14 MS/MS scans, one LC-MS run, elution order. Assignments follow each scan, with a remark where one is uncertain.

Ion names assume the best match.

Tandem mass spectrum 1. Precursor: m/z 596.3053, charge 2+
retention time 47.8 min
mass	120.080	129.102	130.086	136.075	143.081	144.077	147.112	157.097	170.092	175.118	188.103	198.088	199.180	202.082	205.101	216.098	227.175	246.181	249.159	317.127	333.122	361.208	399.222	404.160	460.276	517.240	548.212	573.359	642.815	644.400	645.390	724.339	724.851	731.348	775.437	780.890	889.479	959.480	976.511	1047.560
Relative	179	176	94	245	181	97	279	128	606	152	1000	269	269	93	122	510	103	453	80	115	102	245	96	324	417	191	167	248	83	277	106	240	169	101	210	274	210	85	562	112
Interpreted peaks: {"188.103": "a2", "976.511": "y9", "216.098": "b2", "246.181": "y2", "460.276": "y4", "404.160": "ASNM internal", "147.112": "y1", "644.400": "y6", "198.088": "b2-H2O", "573.359": "y5", "361.208": "y3", "775.437": "y7", "889.479": "y8", "129.102": "y1-H2O", "548.212": "b5", "317.127": "NMA internal", "333.122": "SNM internal", "399.222": "AIVD internal", "130.086": "y1-NH3", "202.082": "SN internal", "959.480": "y9-NH3"}
Suggested sequence: (cam)-SASNMAIVDVK
Confidence: medium, 70%
Alternative assignments: something unlisted - very low, 30%

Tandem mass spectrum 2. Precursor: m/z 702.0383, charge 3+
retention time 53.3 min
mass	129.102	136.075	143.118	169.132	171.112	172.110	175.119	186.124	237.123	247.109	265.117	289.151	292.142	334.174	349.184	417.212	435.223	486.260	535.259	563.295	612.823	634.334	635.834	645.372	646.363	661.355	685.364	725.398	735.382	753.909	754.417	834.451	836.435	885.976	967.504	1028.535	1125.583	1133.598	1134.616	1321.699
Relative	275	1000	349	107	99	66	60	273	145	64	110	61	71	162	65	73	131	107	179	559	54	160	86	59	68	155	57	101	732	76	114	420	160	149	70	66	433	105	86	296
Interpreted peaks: {"136.075": "imm Y", "735.382": "y6", "563.295": "y10++", "1125.583": "y10", "834.451": "y7", "143.118": "a2", "1321.699": "y12", "186.124": "GK internal", "535.259": "y4", "334.174": "b3", "634.334": "y5", "661.355": "y12++", "885.976": "y16++", "237.123": "YT-CO internal", "435.223": "b4", "754.417": "y14++ 13C", "265.117": "YT internal", "486.260": "y8++", "1133.598": "b11", "725.398": "y13++", "171.112": "b2", "635.834": "b12++", "753.909": "y14++", "417.212": "b4-H2O", "292.142": "PGH internal", "967.504": "y17++", "1028.535": "y9", "349.184": "YGK internal", "247.109": "YT-H2O internal", "175.119": "y1", "685.364": "b13++", "612.823": "y11++"}
Suggested sequence: GLYTYGKPVPGHVTVSIC(cam)R
Confidence: high, 99%
Alternative assignments: nothing close

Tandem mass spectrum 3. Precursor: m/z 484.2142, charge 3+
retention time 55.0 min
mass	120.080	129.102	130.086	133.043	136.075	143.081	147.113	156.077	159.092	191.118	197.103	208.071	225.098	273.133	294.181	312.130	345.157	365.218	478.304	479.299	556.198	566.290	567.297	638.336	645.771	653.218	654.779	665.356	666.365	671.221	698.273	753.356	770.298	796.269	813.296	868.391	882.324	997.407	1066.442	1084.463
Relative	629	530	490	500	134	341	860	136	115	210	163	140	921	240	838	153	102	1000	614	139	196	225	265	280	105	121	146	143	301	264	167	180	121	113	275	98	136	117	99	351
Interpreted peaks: {"365.218": "y3", "225.098": "SH internal", "147.113": "y1", "294.181": "y2", "120.080": "imm F", "478.304": "y4", "129.102": "y1-H2O", "133.043": "imm C(cam)", "130.086": "y1-NH3", "1084.463": "y9", "143.081": "b1", "638.336": "y5", "813.296": "b7", "753.356": "y6", "698.273": "b6", "197.103": "SH-CO internal", "312.130": "SHS internal", "654.779": "y11++", "645.771": "y11-H2O++", "345.157": "C(cam)LA internal", "1066.442": "y9-H2O", "868.391": "y7"}
Suggested sequence: (carb)-VSHSEDDC(cam)LAFK
Confidence: fairly high, 85%
Alternative assignments: something unlisted - very low, 15%

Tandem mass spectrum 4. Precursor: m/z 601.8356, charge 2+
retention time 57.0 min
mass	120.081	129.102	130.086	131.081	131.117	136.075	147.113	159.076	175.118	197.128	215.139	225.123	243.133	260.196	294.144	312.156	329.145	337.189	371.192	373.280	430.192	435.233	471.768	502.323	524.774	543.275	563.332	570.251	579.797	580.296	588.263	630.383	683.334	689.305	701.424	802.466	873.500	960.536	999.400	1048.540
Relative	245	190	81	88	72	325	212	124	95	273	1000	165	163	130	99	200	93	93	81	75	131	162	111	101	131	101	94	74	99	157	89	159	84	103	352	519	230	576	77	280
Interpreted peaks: {"215.139": "a2", "960.536": "y9", "802.466": "y7", "701.424": "y6", "873.500": "y8", "147.113": "y1", "312.156": "b3-H2O", "129.102": "y1-H2O", "225.123": "b2-H2O", "243.133": "b2", "630.383": "y5", "430.192": "TAQE internal", "260.196": "y2", "159.076": "SA internal", "471.768": "y9-H2O++", "502.323": "y4", "329.145": "AQE internal", "131.081": "SA-CO internal", "683.334": "b7-H2O", "130.086": "y1-NH3", "371.192": "QEI internal", "373.280": "y3"}
Suggested sequence: ELSATAQEIIK
Confidence: high, 99%
Alternative assignments: nothing close

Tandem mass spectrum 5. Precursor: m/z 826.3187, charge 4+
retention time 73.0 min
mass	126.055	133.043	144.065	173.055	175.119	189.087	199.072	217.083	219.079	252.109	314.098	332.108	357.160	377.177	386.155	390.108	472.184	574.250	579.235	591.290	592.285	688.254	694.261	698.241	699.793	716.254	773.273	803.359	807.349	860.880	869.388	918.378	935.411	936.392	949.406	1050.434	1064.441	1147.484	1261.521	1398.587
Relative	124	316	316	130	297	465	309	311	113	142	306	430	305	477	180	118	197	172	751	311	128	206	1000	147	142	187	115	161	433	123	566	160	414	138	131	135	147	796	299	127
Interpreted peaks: {"694.261": "y6", "1147.484": "y10", "579.235": "y5", "869.388": "y15++", "377.177": "y3", "189.087": "a2", "807.349": "y7", "332.108": "b3", "935.411": "y8", "133.043": "imm C(cam)", "217.083": "b2", "591.290": "PLEHN internal", "199.072": "b2-H2O", "314.098": "b3-H2O", "1261.521": "y11", "175.119": "y1", "716.254": "b7", "574.250": "y10++", "918.378": "y8-NH3", "698.241": "b7-H2O", "699.793": "y12++", "252.109": "HN internal", "1050.434": "y9", "949.406": "y16++", "173.055": "GD internal", "1398.587": "y12", "860.880": "y15-NH3++", "390.108": "C(cam)DN internal", "773.273": "b8"}
Suggested sequence: DTDMD(-h2o)GVGDQC(cam)DNC(cam)PLEHNPDQLDSDSDR
Confidence: medium, 65%
Alternative assignments: DTDMDGVGD(-h2o)QC(cam)DNC(cam)PLEHNPDQLDSDSDR - very low, 10%; DTDMDGVGDQC(cam)D(-h2o)NC(cam)PLEHNPDQLDSDSDR - very low, 10%; something unlisted - very low, 15%
The fragments leave the site open.

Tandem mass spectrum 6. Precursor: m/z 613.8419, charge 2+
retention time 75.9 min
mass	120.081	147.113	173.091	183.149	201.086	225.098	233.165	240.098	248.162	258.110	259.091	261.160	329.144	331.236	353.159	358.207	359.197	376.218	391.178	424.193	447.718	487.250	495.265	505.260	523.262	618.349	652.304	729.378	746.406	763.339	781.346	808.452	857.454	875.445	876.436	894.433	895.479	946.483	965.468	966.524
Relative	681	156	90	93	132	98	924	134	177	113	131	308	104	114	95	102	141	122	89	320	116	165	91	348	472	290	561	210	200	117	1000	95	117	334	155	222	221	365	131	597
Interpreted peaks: {"233.165": "a2", "120.081": "imm F", "966.524": "y10", "261.160": "b2", "895.479": "y9", "147.113": "y1", "331.236": "y3", "808.452": "y8"}
Suggested sequence: FIASSSGFVAIK
Confidence: medium, 75%
Alternative assignments: something unlisted - very low, 25%

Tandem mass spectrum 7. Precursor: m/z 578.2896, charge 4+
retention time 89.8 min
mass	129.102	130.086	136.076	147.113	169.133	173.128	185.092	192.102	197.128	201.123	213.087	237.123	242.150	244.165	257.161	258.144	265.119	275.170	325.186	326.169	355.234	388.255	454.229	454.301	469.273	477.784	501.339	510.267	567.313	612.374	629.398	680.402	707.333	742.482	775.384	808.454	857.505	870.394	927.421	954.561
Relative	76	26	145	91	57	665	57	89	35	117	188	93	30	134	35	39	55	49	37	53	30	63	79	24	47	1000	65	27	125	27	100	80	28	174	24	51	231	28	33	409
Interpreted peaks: {"136.076": "imm Y", "244.165": "y2", "237.123": "a2", "147.113": "y1", "129.102": "y1-H2O", "265.119": "b2", "870.394": "y8", "707.333": "y7", "130.086": "y1-NH3", "454.301": "y4"}
Suggested sequence: YTPVQQGPVGVNVTYGGDPIPK and an aluminium ion in place of three protons (+23.958 Da), position not fixed by the fragments
Confidence: low, 40%
Alternative assignments: something unlisted - low, 60%

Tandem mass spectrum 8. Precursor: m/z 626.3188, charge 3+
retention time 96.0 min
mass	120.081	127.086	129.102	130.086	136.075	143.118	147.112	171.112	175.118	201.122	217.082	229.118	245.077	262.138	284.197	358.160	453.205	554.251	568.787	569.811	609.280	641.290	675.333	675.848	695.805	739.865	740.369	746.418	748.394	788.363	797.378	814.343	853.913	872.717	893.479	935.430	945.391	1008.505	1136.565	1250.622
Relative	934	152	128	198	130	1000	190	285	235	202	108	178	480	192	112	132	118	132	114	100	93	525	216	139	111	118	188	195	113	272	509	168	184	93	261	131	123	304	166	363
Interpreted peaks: {"143.118": "a2", "120.081": "imm F", "797.378": "y13++", "245.077": "DE internal", "1250.622": "y10", "1008.505": "y8", "171.112": "b2", "788.363": "y13-H2O++", "893.479": "y7", "675.333": "y11++", "201.122": "ID-CO internal", "130.086": "y1-NH3", "746.418": "y6", "262.138": "y2", "147.112": "y1", "740.369": "y12++ 13C", "853.913": "y14++", "229.118": "ID internal", "1136.565": "y9", "358.160": "IDE internal", "129.102": "y1-H2O", "739.865": "y12++", "568.787": "y9++", "284.197": "b3", "217.082": "DE-CO internal"}
Suggested sequence: GLIDEVNQDFTNRIN(deam)K
Confidence: fairly high, 90%
Alternative assignments: GLIDEVNQDFTN(deam)RINK - very low, 5%
The fragments leave the site open.

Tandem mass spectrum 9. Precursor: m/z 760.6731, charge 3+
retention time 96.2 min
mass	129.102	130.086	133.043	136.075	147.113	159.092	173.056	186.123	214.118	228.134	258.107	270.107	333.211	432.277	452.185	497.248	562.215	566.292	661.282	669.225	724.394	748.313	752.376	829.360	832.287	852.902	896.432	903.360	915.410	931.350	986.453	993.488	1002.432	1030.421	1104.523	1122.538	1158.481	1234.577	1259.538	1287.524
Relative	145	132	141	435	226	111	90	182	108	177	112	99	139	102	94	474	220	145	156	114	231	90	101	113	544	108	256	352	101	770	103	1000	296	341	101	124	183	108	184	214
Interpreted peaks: -
Suggested sequence: none found

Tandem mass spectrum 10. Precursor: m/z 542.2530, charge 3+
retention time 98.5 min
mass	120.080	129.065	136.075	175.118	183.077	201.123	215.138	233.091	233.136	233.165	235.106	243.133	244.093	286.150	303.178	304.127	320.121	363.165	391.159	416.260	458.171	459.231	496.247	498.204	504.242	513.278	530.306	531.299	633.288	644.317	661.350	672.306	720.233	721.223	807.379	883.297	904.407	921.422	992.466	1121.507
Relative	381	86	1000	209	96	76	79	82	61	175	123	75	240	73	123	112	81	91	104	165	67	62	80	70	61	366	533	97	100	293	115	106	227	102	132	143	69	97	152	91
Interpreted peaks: -
Suggested sequence: no reliable match

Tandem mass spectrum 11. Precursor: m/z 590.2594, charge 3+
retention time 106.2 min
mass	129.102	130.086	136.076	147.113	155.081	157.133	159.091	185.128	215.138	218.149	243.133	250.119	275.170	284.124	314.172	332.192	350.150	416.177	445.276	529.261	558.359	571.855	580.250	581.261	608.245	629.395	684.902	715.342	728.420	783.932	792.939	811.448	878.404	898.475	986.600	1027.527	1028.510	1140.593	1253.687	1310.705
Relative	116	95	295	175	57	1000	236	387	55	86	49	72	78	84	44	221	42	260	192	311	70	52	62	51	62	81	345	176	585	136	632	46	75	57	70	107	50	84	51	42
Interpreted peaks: {"529.261": "y5", "136.076": "imm Y", "416.177": "y4", "159.091": "imm W", "715.342": "y6", "147.113": "y1", "129.102": "y1-H2O", "130.086": "y1-NH3", "284.124": "PGE internal", "878.404": "y7", "250.119": "a2", "580.250": "a5", "608.245": "b5", "581.261": "y10++"}
Suggested sequence: NYC(cam)GLPGEYWLGN(-nh3)DK
Confidence: low, 40%
Alternative assignments: something unlisted - low, 60%

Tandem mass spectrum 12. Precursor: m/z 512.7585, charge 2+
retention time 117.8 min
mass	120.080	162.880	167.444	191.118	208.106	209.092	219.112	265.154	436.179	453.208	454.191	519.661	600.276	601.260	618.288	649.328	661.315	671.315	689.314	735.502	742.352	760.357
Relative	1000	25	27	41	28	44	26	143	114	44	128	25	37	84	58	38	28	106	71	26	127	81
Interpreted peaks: {"120.080": "imm F", "265.154": "y2", "454.191": "b5-NH3", "742.352": "b8-H2O", "671.315": "b7-H2O", "601.260": "b6-NH3", "760.357": "b8", "689.314": "b7", "618.288": "b6", "209.092": "b2-NH3", "453.208": "b5-H2O", "191.118": "AF-CO internal", "600.276": "b6-H2O", "208.106": "b2-H2O", "219.112": "AF internal"}
Suggested sequence: QPSSAFAAFV
Confidence: fairly high, 85%
Alternative assignments: something unlisted - very low, 15%

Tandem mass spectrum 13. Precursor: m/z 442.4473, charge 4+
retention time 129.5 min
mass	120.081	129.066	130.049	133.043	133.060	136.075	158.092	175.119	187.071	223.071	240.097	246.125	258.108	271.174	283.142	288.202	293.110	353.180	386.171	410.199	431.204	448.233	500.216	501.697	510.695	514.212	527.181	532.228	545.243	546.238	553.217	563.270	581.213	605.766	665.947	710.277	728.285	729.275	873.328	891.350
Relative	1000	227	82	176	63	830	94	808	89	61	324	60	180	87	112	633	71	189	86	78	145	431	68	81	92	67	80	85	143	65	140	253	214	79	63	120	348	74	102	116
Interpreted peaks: {"120.081": "imm F", "136.075": "imm Y", "175.119": "y1", "288.202": "y2", "448.233": "y3", "728.285": "b6", "240.097": "b2-H2O", "581.213": "b5", "353.180": "b3-H2O", "258.108": "b2", "133.043": "imm C(cam)", "431.204": "y3-NH3", "545.243": "y4-H2O", "553.217": "a5", "710.277": "b6-H2O", "891.350": "b7", "873.328": "b7-H2O", "158.092": "y1-NH3", "271.174": "y2-NH3", "410.199": "b4-H2O", "546.238": "y4-NH3"}
Suggested sequence: EQLGEFYEALDC(cam)LR + an aluminium ion in place of three protons (+23.958 Da) (site open)
Confidence: fairly high, 90%
Alternative assignments: nothing close

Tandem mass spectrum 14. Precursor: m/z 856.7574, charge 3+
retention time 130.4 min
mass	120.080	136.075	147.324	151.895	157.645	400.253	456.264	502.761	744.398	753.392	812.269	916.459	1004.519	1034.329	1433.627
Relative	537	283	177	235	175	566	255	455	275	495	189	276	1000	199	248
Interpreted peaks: {"1004.519": "y9", "400.253": "y4", "120.080": "imm F", "753.392": "b6", "502.761": "y9++", "136.075": "imm Y", "916.459": "b7", "744.398": "y7", "456.264": "b3", "1433.627": "b12-H2O"}
Suggested sequence: RWLPAEYEDGFSLPYGWTPGVK
Confidence: fairly high, 90%
Alternative assignments: nothing close

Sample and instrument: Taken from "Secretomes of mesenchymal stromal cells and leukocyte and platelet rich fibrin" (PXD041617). The sample was prepared from Homo sapiens. Conditioned media (48 h supplement-free culture or L-PRF), 3 kDa ultrafiltration, BCA assay, 10 µg protein trypsin digested; 0.5 µg peptides on Ultimate 3000 nano-LC with Orbitrap Exploris 480, label-free quantitation. Conditions of this sample: material: L-PRF conditioned medium; extract: conditioned medium, 3 kDa ultrafiltration. Peptides were produced with trypsin as the protease. Precursor fragmentation: HCD.